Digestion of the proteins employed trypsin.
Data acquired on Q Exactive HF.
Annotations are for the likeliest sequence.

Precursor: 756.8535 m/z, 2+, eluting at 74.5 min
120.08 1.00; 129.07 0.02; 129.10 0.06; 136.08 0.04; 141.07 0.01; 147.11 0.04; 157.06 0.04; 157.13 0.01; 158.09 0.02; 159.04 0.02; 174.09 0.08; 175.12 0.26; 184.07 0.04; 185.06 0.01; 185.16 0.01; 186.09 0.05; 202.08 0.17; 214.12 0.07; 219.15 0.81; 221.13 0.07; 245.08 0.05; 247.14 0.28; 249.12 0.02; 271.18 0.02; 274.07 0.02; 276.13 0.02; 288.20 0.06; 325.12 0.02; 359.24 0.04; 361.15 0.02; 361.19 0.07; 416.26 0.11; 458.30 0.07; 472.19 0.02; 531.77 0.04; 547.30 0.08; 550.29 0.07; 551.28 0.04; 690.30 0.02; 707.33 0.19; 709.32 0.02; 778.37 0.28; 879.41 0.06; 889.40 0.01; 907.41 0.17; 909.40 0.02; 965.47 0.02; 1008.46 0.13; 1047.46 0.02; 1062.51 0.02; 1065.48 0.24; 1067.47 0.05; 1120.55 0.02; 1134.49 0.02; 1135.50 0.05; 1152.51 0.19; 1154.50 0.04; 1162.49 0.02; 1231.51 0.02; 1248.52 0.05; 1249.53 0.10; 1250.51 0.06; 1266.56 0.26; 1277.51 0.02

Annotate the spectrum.
175.12 y1 +R | 288.20 y2 +L | 359.24 y3 +A | 416.26 y4 +G | 547.30 y5 +M | 707.33 y6 +C[Carbamidomethyl] | 778.37 y7 +A | 907.41 y8 +E | 1008.46 y9 +T | 1065.48 y10 +G | 1152.51 y11 +S | 1266.56 y12 +N | 247.14 b2 +FV | 361.19 b3 +N | 158.09 y1-NH3 | 271.18 y2-NH3 | 690.30 y6-NH3 | 889.40 y8-H2O | 1047.46 y10-H2O | 1134.49 y11-H2O | 1135.50 y11-NH3 | 1249.53 y12-NH3 | 219.15 a2 | 129.07 int GA | 174.09 int NS-CO | 184.07 int NS-H2O | 202.08 int NS | 214.12 int VN | 120.08 immonium F

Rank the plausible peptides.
{"FVNSGTEAC[Carbamidomethyl]MGALR": "99%"}